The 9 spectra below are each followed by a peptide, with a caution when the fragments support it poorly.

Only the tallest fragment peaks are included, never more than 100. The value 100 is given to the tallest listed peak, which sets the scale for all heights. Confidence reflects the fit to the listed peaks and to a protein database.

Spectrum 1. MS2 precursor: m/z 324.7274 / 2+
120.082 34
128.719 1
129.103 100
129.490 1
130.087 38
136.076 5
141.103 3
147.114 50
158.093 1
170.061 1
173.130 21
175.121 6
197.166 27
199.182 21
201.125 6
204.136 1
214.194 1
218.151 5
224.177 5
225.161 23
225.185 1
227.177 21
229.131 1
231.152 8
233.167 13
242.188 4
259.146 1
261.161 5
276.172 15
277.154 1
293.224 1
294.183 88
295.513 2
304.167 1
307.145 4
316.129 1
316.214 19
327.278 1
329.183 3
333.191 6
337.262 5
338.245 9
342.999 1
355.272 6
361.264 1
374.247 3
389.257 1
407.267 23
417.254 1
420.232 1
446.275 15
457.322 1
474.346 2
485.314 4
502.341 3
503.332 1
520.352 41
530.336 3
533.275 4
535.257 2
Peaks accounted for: nothing assigned
Interpretation: no reliable match

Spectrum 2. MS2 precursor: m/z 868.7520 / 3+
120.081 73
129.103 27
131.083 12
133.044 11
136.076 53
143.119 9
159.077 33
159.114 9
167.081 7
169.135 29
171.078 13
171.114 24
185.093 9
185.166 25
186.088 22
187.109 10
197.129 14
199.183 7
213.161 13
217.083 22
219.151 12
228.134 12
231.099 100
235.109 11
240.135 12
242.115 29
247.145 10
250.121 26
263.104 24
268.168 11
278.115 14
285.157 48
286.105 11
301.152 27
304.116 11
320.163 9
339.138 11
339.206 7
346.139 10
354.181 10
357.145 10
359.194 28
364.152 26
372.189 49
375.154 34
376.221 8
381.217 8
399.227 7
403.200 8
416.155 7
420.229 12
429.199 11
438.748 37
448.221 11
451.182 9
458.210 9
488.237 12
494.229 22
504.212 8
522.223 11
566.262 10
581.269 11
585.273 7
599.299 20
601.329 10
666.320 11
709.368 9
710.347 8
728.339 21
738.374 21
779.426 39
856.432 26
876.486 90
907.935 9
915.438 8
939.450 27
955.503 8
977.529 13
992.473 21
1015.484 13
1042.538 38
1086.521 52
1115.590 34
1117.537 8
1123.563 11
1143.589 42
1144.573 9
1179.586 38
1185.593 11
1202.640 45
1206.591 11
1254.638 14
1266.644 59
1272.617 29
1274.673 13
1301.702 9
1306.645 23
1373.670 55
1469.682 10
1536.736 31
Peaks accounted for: nothing assigned
Interpretation: unidentified

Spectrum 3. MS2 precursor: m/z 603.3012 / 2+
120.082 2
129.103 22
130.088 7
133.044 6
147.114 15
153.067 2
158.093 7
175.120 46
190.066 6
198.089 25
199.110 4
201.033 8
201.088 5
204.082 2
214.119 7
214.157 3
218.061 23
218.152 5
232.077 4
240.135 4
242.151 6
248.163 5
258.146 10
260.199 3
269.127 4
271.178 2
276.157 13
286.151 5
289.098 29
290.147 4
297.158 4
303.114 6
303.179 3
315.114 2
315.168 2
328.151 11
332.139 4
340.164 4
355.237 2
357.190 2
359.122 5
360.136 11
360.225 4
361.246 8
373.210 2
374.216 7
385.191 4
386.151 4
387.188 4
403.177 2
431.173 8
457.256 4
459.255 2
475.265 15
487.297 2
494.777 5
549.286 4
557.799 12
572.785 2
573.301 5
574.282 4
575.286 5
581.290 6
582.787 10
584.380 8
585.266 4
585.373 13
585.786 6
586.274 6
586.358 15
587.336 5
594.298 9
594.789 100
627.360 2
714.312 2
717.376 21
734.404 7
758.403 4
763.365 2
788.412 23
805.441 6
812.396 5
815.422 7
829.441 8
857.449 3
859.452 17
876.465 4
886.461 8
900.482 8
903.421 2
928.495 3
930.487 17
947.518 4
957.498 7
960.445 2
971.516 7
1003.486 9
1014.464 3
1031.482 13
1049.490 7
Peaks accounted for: nothing assigned
Interpretation: no peptide assigned

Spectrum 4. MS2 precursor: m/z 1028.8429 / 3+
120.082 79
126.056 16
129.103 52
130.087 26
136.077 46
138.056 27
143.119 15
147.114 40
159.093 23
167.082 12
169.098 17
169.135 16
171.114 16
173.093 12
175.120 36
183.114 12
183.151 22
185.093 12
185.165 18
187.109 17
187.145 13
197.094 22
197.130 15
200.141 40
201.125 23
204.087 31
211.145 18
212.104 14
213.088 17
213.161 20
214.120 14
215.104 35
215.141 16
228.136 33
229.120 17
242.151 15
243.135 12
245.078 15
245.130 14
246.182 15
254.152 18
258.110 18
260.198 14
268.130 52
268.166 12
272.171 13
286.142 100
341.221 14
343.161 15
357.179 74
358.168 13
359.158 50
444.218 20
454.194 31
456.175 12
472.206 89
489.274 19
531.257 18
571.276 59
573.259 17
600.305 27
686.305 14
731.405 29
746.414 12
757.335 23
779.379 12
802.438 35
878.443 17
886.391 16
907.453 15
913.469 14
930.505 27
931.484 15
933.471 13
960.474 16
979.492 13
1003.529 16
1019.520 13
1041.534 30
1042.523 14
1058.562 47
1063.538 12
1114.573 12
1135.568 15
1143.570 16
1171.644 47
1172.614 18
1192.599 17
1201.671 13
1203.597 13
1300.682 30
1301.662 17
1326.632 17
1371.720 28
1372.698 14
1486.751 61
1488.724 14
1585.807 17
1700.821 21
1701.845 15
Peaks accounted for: nothing assigned
Interpretation: unknown

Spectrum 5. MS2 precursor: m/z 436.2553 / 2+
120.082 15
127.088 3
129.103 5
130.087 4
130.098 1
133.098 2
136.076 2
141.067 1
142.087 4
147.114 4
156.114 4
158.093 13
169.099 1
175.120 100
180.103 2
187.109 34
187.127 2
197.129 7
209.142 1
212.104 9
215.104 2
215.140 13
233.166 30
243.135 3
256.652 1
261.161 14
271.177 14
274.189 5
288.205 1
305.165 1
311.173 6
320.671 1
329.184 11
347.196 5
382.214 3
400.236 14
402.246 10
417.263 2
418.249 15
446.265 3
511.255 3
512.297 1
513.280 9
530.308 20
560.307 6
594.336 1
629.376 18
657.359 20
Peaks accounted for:
y(1)+ +R	175.12
y(2)+ +V	274.19
y(3)+ +Q	402.25
y(4)+ +Q	530.31
y(5)+ +V	629.38
b(2)+ +EL	243.14
y(1)-NH3+	158.09
y(4)-H2O+	512.30
y(4)-NH3+	513.28
a(2)+	215.14
Interpretation: ELVQQVR (fairly high)

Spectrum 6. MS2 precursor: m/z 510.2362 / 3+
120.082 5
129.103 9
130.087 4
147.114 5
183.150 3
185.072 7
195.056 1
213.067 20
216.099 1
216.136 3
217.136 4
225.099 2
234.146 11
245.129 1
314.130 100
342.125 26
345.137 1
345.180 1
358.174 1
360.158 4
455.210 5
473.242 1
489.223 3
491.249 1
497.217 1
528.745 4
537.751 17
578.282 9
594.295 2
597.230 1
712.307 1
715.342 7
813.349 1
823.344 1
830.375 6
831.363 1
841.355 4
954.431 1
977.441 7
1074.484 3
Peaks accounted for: nothing assigned
Interpretation: not identified

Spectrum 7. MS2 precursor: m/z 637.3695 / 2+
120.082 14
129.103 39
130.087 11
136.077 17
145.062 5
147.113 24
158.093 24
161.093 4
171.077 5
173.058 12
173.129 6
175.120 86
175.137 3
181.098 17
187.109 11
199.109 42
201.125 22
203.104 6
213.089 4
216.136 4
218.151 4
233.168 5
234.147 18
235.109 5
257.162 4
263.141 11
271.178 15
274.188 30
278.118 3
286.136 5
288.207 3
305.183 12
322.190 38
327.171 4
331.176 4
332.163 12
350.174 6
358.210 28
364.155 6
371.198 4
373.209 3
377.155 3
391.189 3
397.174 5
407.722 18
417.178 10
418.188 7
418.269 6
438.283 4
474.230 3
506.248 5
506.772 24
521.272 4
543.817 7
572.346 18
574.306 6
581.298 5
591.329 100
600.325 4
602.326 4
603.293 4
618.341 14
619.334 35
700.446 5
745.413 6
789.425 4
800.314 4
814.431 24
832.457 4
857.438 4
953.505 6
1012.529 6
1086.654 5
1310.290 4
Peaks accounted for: nothing assigned
Interpretation: unknown

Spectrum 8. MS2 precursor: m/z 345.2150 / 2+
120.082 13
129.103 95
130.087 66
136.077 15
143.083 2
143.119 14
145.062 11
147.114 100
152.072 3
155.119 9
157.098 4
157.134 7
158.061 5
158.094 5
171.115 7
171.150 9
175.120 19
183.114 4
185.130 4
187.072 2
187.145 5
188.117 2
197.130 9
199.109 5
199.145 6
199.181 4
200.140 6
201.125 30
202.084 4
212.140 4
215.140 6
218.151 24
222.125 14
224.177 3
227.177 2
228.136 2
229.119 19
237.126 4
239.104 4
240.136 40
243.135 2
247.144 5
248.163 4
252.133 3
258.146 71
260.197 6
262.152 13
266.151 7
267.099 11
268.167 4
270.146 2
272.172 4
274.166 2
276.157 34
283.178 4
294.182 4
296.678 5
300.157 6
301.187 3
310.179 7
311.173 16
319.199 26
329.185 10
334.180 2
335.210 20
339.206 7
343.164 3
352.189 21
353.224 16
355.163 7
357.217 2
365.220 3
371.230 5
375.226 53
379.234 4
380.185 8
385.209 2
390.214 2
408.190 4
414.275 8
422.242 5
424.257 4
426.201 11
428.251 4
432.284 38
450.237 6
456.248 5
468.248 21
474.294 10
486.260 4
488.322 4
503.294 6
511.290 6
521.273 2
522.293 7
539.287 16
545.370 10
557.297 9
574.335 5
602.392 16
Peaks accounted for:
y(1)+ +K	147.11
y(2)+ +A	218.15
y(3)+ +T	319.20
y(4)+ +L	432.28
y(5)+ +I	545.37
y(6)+ +G	602.39
b(2)+ +SG	145.06
b(3)+ +I	258.15
b(4)+ +L	371.23
y(1)-H2O+	129.10
y(1)-NH3+	130.09
y(2)-H2O+	200.14
y(2)-NH3+	201.13
y(3)-H2O+	301.19
y(4)-H2O+	414.28
b(3)-H2O+	240.14
b(4)-H2O+	353.22
Interpretation: SGILTAK (fairly high)

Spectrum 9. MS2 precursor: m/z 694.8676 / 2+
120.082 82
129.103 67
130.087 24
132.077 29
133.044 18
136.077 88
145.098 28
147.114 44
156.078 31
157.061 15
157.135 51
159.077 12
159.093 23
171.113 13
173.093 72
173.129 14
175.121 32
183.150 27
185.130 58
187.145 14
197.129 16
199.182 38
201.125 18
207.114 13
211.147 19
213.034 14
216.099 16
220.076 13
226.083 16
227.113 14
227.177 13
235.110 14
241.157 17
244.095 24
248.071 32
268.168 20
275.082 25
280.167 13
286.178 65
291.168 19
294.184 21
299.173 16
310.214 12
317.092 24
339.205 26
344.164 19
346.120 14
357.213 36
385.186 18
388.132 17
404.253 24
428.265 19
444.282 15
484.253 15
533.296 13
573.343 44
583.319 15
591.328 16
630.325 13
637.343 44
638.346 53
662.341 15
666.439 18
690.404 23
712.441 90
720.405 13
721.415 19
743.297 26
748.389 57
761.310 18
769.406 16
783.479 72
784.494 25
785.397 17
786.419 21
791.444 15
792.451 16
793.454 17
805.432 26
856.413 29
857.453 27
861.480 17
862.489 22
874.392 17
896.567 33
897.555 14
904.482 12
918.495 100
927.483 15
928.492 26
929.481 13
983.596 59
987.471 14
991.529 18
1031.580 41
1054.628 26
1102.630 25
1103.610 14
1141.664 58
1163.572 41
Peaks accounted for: nothing assigned
Interpretation: none found

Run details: The sample derives from Arabidopsis thaliana. Proteins were subjected to digestion with trypsin. Data acquired on Q Exactive.